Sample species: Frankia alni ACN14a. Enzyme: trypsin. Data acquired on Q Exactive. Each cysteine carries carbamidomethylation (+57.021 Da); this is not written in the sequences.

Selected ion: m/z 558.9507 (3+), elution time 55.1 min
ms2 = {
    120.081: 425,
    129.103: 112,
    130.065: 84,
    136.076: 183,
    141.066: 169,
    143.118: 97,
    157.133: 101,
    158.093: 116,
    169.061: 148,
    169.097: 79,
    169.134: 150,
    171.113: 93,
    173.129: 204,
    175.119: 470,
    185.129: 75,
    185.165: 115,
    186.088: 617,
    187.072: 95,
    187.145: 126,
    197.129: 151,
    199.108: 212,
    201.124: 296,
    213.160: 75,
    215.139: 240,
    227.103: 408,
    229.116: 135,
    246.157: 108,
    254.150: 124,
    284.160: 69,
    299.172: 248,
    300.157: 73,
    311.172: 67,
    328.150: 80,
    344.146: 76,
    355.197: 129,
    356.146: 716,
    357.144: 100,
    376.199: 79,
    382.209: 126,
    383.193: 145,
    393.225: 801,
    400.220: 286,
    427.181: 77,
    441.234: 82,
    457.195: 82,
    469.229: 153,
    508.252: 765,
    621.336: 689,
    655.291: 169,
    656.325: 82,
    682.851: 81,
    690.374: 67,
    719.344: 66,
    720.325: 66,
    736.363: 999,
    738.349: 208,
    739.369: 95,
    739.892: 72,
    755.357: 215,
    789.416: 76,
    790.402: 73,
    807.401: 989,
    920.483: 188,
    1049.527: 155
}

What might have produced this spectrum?
ANLTPEEIADLDFAR
Match confidence: 99%
Other possibilities: none

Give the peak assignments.
immonium F = 120.08, internal IA-CO = 157.13, a2 = 158.09, b2-NH3 = 169.06, internal TP-CO = 171.11, y1 = 175.12, internal IA = 185.13, b2 = 186.09, internal AD = 187.07, internal LT-CO = 187.15, internal LT-H2O = 197.13, internal TP = 199.11, internal LT = 215.14, internal PE = 227.10, y2 = 246.16, b3 = 299.17, internal IAD = 300.16, y5++ = 311.17, internal TPE = 328.15, internal DLD = 344.15, internal PEE = 356.15, y3-NH3 = 376.20, b4-H2O = 382.21, b4-NH3 = 383.19, y3 = 393.23, b4 = 400.22, internal LTPE = 441.23, internal TPEE = 457.20, internal PEEI = 469.23, y4 = 508.25, y5 = 621.34, internal PEEIAD = 655.29, y6-NH3 = 719.34, y6 = 736.36, b7 = 755.36, y7 = 807.40, y8 = 920.48, y9 = 1049.53

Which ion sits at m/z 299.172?
The annotation at m/z 299.172 is b3, which stands for the first 3 residues (ANL), charge 1+.

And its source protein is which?
Epoxide hydrolase (FRAAL3740, Q0RJC9), residues 218 to 232.

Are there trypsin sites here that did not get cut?
Zero.